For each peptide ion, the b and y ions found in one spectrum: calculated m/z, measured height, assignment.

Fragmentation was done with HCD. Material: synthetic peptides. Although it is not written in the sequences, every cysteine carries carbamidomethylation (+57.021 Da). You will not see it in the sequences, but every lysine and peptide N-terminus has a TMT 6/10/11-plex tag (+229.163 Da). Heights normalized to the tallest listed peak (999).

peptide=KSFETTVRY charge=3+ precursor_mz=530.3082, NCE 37
182.081 : 120 y1
294.218 : 110 b1++
337.734 : 110 b2++
338.182 : 40 y2
411.268 : 170 b3++
437.251 : 50 y3
475.789 : 539 b4++
526.313 : 619 b5++
538.298 : 80 y4
576.837 : 999 b6++
587.428 : 40 b1
626.371 : 340 b7++
639.346 : 320 y5
768.389 : 150 y6
915.457 : 90 y7
1002.489 : 230 y8
1051.619 : 20 b5
1152.667 : 30 b6

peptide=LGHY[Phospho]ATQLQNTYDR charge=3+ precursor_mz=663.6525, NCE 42
175.119 : 799 y1
269.171 : 579 b3++
290.146 : 90 y2
343.254 : 190 b1
390.686 : 999 b4++
400.276 : 509 b2
426.204 : 420 b5++
453.209 : 90 y3
476.728 : 130 b6++
537.335 : 859 b3
540.758 : 70 b7++
554.257 : 100 y4
668.300 : 220 y5
780.364 : 170 b4
796.358 : 200 y6
851.401 : 60 b5
909.442 : 200 y7
1037.501 : 50 y8

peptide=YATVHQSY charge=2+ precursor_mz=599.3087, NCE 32
182.081 : 220 y1
397.172 : 70 y3
401.226 : 400 b5++
464.271 : 80 b2
465.256 : 420 b6++
508.772 : 190 b7++
534.231 : 90 y4
565.318 : 360 b3
664.387 : 999 b4
801.446 : 380 b5

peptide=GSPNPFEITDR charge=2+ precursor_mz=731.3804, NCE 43
175.119 : 999 y1
287.192 : 300 b1
290.146 : 80 y2
374.224 : 450 b2
391.194 : 80 y3
504.278 : 180 y4
585.319 : 659 b4
633.320 : 30 y5
682.372 : 20 b5
780.389 : 20 y6
829.441 : 50 b6
877.441 : 80 y7
958.483 : 80 b7
991.484 : 10 y8
1071.567 : 10 b8
1088.537 : 50 y9
1175.569 : 10 y10
1287.642 : 30 b10

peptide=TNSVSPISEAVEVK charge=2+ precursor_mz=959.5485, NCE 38
331.218 : 310 b1
376.276 : 999 y1
445.261 : 290 b2
475.344 : 729 y2
532.293 : 839 b3
604.387 : 589 y3
631.361 : 809 b4
703.455 : 250 y4
718.393 : 899 b5
774.492 : 290 y5
815.446 : 40 b6
903.535 : 110 y6
928.530 : 220 b7
990.567 : 270 y7
1015.562 : 100 b8
1103.651 : 40 y8
1144.605 : 170 b9
1200.704 : 340 y9
1215.642 : 190 b10
1287.736 : 220 y10
1314.710 : 90 b11
1386.804 : 40 y11
1443.753 : 120 b12
1473.836 : 30 y12
1542.821 : 30 b13
1587.879 : 30 y13

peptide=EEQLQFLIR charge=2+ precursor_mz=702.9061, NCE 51
175.119 : 490 y1
288.203 : 60 y2
359.213 : 529 b1
401.287 : 40 y3
488.255 : 529 b2
548.355 : 60 y4
616.314 : 999 b3
676.414 : 10 y5
729.398 : 290 b4
789.498 : 10 y6
857.457 : 150 b5
917.557 : 10 y7